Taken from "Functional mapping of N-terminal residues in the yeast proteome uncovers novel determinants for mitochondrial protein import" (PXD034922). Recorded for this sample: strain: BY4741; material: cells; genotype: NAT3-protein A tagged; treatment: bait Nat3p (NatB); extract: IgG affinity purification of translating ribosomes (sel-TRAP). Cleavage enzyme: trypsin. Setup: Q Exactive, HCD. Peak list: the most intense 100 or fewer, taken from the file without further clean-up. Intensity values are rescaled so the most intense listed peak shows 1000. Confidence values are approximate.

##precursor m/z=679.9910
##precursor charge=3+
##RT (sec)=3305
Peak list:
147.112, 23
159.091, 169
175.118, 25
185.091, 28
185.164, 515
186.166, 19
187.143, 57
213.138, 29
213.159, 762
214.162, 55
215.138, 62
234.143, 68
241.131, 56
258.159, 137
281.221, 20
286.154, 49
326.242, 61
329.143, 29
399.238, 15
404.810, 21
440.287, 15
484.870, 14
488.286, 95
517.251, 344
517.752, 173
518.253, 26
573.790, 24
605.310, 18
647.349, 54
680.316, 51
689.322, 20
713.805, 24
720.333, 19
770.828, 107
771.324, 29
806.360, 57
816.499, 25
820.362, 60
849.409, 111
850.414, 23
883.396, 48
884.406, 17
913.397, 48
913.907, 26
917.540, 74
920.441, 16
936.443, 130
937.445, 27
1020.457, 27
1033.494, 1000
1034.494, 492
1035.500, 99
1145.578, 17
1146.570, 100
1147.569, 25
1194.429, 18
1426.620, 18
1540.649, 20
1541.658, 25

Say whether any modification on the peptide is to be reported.
None to report.

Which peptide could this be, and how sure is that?
#1 IVWVNSGDFHYDEELSK, 0.99

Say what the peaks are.
y1 147.11
y2 234.14
y5 605.31
y6 720.33
y7 883.40
y8 1020.46
y12 1426.62
y12++ 713.81
y13 1540.65
y13++ 770.83
y14++ 820.36
y15++ 913.40
b2 213.16
b3 399.24
a2 185.16
VW-CO internal 258.16
VW internal 286.15
imm(W) 159.09
a2 M+1 186.17
b2 M+1 214.16
y13++ M+1 771.32
y7 M+1 884.41
y15++ M+1 913.91
y13 M+1 1541.66

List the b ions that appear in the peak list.
b2 and b3.